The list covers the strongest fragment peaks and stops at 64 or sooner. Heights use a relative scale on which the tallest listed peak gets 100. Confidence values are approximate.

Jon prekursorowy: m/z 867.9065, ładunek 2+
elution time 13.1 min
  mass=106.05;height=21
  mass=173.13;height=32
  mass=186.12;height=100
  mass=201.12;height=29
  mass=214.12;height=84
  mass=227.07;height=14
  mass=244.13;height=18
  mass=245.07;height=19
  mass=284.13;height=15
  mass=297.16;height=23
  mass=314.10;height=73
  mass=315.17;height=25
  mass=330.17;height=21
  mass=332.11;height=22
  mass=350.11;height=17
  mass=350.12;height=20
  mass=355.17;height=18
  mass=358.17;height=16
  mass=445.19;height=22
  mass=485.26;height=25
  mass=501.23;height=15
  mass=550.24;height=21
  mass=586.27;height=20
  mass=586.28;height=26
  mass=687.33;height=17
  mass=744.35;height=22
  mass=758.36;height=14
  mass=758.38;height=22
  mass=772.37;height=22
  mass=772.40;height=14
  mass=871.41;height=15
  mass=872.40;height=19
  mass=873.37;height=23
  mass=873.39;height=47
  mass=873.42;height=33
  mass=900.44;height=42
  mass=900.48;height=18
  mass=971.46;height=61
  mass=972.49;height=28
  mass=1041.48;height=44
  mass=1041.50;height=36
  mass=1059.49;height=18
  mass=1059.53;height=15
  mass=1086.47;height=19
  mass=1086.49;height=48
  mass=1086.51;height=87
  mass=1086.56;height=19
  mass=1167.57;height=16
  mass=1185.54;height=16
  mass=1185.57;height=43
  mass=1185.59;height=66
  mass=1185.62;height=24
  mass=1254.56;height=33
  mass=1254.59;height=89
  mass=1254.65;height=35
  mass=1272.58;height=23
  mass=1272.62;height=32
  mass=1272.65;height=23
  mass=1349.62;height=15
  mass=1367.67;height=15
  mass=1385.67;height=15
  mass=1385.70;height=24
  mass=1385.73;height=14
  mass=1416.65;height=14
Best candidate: NVTADKDGVADVSIEDS
ID confidence: 99%
PTMs: none
Chemical formula: C70H115N19O32
Monoisotopic mass: 1733.7956 Da
Observed mass: 1733.798 Da
Assignments: y1+ at 106.05 | a2+ at 186.12 | internal VT at 201.12 | b2+ at 214.12 | b3-H2O+ at 297.16 | b3+ at 315.17 | internal SIE at 330.17 | y3-H2O+ at 332.11 | y3+ at 350.12 | y4-H2O+ at 445.19 | b5+ at 501.23 | y5+ at 550.24 | b7+ at 744.35 | b9+ at 900.44 | b11+ at 1086.51 | b12-H2O+ at 1167.57 | b12+ at 1185.57 | b13-H2O+ at 1254.59 | b13+ at 1272.62 | y13+ at 1349.62 | b14-H2O+ at 1367.67 | b14+ at 1385.70

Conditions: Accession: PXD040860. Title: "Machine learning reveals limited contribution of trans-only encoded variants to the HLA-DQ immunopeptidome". Material from Homo sapiens was analysed. Experimental condition: run type: fraction series; strain: IHW09090; material: HLA-homozygous B lymphoblastoid cells; medium: RPMI with 15% fetal bovine serum and sodium pyruvate; extract: HLA-DQ-bound peptides (SPVL3 antibody affinity eluate); fraction: RP-HPLC fraction 18. Protease treatment was omitted before the peptides were measured. Instrument | TripleTOF 5600.